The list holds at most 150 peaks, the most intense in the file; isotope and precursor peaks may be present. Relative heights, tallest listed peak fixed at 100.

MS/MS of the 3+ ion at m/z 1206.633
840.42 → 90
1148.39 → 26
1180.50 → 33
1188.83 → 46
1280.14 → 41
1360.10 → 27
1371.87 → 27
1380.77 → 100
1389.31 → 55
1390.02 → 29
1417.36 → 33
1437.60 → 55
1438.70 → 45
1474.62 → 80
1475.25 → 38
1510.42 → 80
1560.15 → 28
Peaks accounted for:
840.42 y8
1437.60 y14
1280.14 y24^2
1360.10 y25^2 +C[+57.0215]
1417.36 y26^2 +N
1474.62 y27^2 +D
1510.42 y28^2 +A
1560.15 y29^2 +V
1188.83 b22^2
1390.02 b26^2
1380.77 b26-H2O^2
1438.70 y14 M+1
Ranking:
  SLVEAVADNC[+57.0215]PEAFIHIISNPVNSTVPIAAEVLK | 90%
Monoisotopic mass: 3616.8811 Da | Intensity explained: 78% | Bonds covered: 9 of 33 | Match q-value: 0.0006 | Residues whose order the peaks leave open: S1-A5, P11-N20, P21-V22, N23-V26, P27-K34

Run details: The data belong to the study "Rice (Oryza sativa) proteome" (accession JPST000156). The origin of the sample is Oryza sativa. Sample details: material: undifferentiated cultured cells; extract: tryptic digest. Proteins were cut into peptides with trypsin. Data were collected on LTQ Orbitrap. MS2 resolution: low (0.5 m/z tolerance).